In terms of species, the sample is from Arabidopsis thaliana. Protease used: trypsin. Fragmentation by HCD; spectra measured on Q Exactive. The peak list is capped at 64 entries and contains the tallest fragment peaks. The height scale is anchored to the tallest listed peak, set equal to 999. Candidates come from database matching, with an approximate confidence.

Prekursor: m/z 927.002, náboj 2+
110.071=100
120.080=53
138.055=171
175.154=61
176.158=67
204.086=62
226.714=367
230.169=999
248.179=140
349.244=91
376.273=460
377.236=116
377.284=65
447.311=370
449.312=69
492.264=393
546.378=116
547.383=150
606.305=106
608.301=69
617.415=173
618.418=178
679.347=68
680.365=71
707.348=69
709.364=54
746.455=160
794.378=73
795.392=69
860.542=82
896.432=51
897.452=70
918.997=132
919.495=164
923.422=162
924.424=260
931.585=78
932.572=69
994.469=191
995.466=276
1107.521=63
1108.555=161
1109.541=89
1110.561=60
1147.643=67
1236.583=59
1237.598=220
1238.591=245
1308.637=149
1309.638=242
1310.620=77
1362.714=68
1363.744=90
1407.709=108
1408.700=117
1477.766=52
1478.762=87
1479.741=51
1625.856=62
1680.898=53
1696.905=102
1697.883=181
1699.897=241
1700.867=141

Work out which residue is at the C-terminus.
The residue is lysine (K).

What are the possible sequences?
[+229.1629]-FDNTSEALEAVAK[+229.1629] - 99%

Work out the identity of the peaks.
376.273 is y1, 447.311 is y2, 546.378 is y3, 617.415 is y4, 746.455 is y5, 377.236 is b1, 492.264 is b2, 606.305 is b3, 707.348 is b4, 794.378 is b5, 923.422 is b6, 994.469 is b7, 1236.583 is b9, 349.244 is a1, 679.347 is a4, 120.080 is immonium F, 230.169 is tag ion, 795.392 is b5 iso1

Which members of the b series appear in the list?
b1, b2, b3, b4, b5, b6, b7 and b9.

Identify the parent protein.
Probable nucleolar protein 5-2 (NOP5-2, Q9MAB3), residues 51 to 63.

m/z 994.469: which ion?
mz=994.469; ion=b7; description=the first 7 residues (FDNTSEA), charge 1+

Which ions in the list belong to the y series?
y1, y2, y3, y4 and y5.